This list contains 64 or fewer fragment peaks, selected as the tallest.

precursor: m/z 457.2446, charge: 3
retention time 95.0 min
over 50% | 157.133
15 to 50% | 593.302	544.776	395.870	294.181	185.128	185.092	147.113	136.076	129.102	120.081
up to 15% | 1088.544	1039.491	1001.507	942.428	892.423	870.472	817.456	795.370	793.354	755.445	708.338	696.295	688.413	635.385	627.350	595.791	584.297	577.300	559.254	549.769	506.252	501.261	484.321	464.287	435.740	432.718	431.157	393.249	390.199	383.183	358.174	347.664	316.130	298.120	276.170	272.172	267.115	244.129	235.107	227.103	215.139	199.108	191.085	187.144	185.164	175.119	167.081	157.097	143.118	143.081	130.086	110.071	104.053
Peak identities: 147.113 = y1, 294.181 = y2, 393.249 = y3, 464.287 = y4, 627.350 = y5, 755.445 = y6, 870.472 = y7, 435.740 = y7++, 1001.507 = y8, 501.261 = y8++, 1088.544 = y9, 544.776 = y9++, 593.302 = y10++, 395.870 = y10+++, 185.128 = b2, 129.102 = y1-H2O, 130.086 = y1-NH3, 276.170 = y2-H2O, 584.297 = y10-H2O++, 157.133 = a2, 157.097 = PS-CO internal, 167.081 = PS-H2O internal, 185.092 = PS internal, 235.107 = YA internal, 244.129 = DK internal, 298.120 = PSM-H2O internal, 316.130 = PSM internal, 431.157 = PSMD internal, 559.254 = PSMDK internal, 104.053 = imm(M), 120.081 = imm(F), 136.076 = imm(Y)
Rank 1: ALPSMDKYAVFK
Match probability: 99%
Mods: none | Chemical formula: C64H100N14O17S | Monoisotopic mass: 1368.7112 Da | Precursor error: +0.6 ppm | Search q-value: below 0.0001 | Protein's organism: Homo sapiens | Order not fixed by the main ion series: A1-L2

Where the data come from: The study covers Homo sapiens and Mus musculus. Digestion was done with trypsin. Source instrument: Q Exactive.